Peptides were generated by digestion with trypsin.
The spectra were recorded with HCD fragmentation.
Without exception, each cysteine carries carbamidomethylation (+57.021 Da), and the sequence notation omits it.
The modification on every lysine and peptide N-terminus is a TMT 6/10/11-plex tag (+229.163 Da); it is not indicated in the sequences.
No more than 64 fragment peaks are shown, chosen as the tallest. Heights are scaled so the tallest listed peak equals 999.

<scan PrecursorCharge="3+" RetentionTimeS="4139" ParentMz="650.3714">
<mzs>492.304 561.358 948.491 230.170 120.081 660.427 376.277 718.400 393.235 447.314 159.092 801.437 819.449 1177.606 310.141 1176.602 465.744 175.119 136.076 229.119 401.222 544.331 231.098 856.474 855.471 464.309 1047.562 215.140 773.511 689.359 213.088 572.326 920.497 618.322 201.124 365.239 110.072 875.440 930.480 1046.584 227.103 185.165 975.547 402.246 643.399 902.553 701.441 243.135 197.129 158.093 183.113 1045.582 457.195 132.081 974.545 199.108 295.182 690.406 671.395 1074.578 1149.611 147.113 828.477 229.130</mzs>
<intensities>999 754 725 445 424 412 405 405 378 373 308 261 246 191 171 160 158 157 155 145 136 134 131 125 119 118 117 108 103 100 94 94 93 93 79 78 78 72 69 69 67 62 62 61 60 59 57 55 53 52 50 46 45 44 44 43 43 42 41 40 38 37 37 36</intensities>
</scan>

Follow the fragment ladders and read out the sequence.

Given a precursor m/z of 650.3714 and a charge of 3+, the neutral mass equals 1948.092 Da.

y ladder (C-terminus first), start = water + proton (19.018):
y1 376.277: +357.259 = K(+229.16)
y2 447.314: +71.037 = A
y3 561.358: +114.044 = N
y4 660.427: +99.069 = V
y5 773.511: +113.084 = L/I
y6 902.553: +129.042 = E
End of the y ladder to MH+: 1046.55 = an unread stretch

From a start of one proton (1.007), the b ions read from the N-terminal end:
b1 393.235: +392.228 = Y with the terminal +229.16
b2 492.304: +99.069 = V
b4 718.400: +226.096 = a gap (could be E + P, in either order)
b5 819.449: +101.049 = T
b6 948.491: +129.042 = E
b7 1047.562: +99.071 = V
b8 1176.602: +129.040 = E

Reading, N- to C-terminus: YV[226.096]TEVELVNAK (unresolved stretches are given as masses). Any L could be I.

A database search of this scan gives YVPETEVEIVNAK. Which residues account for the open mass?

PE accounts for the 226.096 gap (calc. 226.095).
Whole peptide: calculated 1948.092 Da, measured 1948.092.

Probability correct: 0.99
Peak labels: y1 376.277, y2 447.314, y3 561.358, y4 660.427, y5 773.511, y6 902.553, b1 393.235, b2 492.304, b4 718.400, b5 819.449, b6 948.491, b7 1047.562, b8 1176.602, y3-NH3 544.331, y4-NH3 643.399, b5-H2O 801.437, b6-H2O 930.480, a1 365.239, a2 464.309, a4 690.406, a6 920.497, int(VP) 197.129, int(PE-CO) 199.108, int(EV-CO) 201.124, int(ET-H2O) 213.088, int(EI-CO) 215.140, int(PE) 227.103, int(EV) 229.119, int(ET) 231.098, int(EI) 243.135, int(PETE) 457.195, Imm-Y 136.076, tag ion 230.170, b8 M+1 1177.606